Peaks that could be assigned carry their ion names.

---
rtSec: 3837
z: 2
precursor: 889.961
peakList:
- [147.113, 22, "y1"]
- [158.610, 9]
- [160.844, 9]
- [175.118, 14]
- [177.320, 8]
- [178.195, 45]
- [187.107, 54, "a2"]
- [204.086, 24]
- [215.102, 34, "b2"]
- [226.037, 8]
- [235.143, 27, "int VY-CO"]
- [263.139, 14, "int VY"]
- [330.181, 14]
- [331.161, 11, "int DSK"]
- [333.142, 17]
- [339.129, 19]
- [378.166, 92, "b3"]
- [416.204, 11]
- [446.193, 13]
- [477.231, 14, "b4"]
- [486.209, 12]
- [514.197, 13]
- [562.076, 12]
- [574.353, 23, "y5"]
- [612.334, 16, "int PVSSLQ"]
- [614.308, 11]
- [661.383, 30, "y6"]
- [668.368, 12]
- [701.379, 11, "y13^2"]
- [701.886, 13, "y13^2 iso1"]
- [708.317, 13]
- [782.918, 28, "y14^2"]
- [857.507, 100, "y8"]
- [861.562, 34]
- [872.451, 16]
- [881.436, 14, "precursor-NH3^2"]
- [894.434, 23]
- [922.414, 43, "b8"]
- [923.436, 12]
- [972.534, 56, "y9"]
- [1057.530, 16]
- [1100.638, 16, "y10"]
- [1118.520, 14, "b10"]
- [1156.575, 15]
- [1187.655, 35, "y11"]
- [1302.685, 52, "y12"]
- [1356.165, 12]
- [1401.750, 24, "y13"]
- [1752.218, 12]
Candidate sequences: {"DVYVDSKDPVSSLQVK": "firm"}
Monoisotopic mass: 1777.9098 Da
Bond coverage: 10 of 15
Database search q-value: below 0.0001
Protein match: NADH dehydrogenase [ubiquinone] 1 alpha subcomplex assembly factor 4 (NDUFAF4, Q9P032)
Neutral mass: 1777.907 Da
Stretches of unproven order: D1-V2, P9-V10, S12-V15

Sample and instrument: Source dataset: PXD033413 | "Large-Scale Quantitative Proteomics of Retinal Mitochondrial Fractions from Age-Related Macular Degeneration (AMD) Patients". Organism of origin: Homo sapiens. Proteolytic enzyme: trypsin. Instrument = Orbitrap Fusion Lumos.